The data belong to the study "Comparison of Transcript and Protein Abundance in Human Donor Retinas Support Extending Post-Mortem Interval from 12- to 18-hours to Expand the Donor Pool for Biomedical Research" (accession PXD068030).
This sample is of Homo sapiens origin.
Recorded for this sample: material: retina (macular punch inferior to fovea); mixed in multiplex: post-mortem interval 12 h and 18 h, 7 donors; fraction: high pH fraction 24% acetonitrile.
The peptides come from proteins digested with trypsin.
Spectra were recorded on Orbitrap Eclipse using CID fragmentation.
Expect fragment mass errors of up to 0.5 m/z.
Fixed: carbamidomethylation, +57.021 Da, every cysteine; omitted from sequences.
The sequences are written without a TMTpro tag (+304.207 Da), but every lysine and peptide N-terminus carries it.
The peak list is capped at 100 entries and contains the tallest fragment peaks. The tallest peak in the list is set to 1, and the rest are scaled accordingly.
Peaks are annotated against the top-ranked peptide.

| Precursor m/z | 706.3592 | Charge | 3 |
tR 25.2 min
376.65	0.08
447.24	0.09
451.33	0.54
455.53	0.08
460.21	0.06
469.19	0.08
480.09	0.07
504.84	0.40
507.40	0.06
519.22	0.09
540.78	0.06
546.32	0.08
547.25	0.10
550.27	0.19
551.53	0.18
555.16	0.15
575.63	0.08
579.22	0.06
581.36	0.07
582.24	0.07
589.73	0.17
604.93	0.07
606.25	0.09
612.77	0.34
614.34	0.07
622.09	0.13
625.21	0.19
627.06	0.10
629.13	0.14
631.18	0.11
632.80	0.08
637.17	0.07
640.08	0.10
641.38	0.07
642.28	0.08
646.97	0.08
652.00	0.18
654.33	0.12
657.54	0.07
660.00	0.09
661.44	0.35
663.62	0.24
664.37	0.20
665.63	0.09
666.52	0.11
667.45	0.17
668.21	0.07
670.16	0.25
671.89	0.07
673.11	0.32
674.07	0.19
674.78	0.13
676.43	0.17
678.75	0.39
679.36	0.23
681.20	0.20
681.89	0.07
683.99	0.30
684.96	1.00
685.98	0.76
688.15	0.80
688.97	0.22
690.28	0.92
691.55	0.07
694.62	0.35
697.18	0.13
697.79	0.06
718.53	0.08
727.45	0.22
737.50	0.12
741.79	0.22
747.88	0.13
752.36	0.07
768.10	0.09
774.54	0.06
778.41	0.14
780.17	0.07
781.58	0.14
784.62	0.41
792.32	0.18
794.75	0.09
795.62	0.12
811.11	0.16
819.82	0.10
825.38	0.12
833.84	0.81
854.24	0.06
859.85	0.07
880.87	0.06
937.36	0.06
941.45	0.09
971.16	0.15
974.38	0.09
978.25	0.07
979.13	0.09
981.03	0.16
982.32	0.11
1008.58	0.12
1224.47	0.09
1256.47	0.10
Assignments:
* 451.33 = y1 +K
* 550.27 = y2 +V
* 792.32 = y4 +QN
* 794.75 = y11++
* 676.43 = b3 +SHM(ox)
* 937.36 = b5 +TC
* 469.19 = b5++
* 1224.47 = b8 +ATD
* 612.77 = b8++
* 663.62 = b9++ +T
* 727.45 = b10++ +Q
* 784.62 = b11++ +N
* 833.84 = b12++ +V
* 504.84 = b6++ or y6++
* 555.16 = b7++ or y7++
* 1008.58 = y6 or b6
Candidates, best first:
- SHM(ox)TCATDTQNVK | near certain
Modifications: oxidation on M3
Calculated monoisotopic mass: 2116.0538 Da
Mass error: +0.9 ppm
Matched intensity: 23%
Specificity: one end was not made by the enzyme